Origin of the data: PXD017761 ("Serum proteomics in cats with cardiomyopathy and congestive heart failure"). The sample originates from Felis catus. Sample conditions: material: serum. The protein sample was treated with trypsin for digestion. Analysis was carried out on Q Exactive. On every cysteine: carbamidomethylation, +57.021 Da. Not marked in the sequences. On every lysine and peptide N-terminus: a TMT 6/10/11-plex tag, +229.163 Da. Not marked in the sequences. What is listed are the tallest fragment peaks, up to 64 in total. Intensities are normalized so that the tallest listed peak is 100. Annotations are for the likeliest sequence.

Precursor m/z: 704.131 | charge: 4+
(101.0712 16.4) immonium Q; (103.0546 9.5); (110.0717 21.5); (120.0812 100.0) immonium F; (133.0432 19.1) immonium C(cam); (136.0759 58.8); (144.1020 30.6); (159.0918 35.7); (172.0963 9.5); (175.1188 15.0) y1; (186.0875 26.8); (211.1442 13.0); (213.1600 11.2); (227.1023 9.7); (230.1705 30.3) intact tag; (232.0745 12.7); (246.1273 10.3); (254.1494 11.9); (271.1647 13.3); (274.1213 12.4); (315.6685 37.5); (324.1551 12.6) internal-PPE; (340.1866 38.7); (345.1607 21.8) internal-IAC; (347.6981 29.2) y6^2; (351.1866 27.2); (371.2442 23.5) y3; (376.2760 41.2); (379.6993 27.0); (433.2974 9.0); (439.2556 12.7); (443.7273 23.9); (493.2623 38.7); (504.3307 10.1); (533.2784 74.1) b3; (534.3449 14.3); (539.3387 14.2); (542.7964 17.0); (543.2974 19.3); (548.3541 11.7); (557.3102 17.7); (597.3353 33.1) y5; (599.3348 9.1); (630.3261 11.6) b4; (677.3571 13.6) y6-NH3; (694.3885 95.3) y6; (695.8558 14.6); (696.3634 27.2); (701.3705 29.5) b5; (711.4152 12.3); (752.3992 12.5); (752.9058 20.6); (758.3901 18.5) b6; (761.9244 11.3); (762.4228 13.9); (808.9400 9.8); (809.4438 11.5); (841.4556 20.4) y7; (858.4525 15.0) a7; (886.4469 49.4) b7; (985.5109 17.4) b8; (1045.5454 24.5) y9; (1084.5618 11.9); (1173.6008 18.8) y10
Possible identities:
1. TSDPAGQVVIACLVQGFFPPEPVR, probability 0.99
Share of listed intensity explained: 46%
Bonds covered: 13 of 23
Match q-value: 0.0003
Measured neutral mass: 2812.495 Da
Residues whose order the peaks leave open: T1-D3, V9-V14, G16-F17, P20-E21, P22-V23